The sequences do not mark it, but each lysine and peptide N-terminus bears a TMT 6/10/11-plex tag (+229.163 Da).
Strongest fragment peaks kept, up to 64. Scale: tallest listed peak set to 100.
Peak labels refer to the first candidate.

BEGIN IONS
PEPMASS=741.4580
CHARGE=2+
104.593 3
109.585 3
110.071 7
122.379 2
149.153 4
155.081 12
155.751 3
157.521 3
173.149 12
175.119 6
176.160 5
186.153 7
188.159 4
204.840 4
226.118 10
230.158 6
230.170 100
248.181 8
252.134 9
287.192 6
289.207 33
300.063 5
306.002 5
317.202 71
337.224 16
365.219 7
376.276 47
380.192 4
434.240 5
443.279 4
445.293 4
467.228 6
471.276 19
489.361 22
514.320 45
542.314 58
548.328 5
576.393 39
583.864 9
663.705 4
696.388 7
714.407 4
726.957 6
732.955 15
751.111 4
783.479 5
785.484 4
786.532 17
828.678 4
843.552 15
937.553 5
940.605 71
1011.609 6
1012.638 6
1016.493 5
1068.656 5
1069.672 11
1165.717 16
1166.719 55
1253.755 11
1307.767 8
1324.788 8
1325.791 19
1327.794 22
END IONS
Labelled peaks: y1 = 376.276, y2 = 489.361, y3 = 576.393, y5 = 786.532, y6 = 843.552, y7 = 940.605, y9 = 1068.656, y10 = 1165.717, b1 = 317.202, b3 = 471.276, b4 = 542.314, b6 = 696.388, a1 = 289.207, a3 = 443.279, a4 = 514.320, int. PG = 155.081, int. PGA = 226.118, int. PGP = 252.134, int. PGPL = 365.219, int. PGAPG = 380.192, whole tag = 230.170
Best match: SPGAPGPLSLK 99%
Formula: C62[13C]8H118N14[15N]2O18
Theoretical neutral mass: 1480.9019 Da
Backbone bonds with an ion: 9 of 10
Organism: Canis lupus

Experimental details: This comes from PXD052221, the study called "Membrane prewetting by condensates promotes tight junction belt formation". The sample under study is from Canis lupus familiaris. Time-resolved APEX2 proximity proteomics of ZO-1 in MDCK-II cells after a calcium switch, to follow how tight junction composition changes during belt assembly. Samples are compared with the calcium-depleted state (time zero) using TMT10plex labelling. Sample details: strain: MDCK-II. Digested with trypsin. The experiment used Orbitrap Fusion Lumos as its mass spectrometer.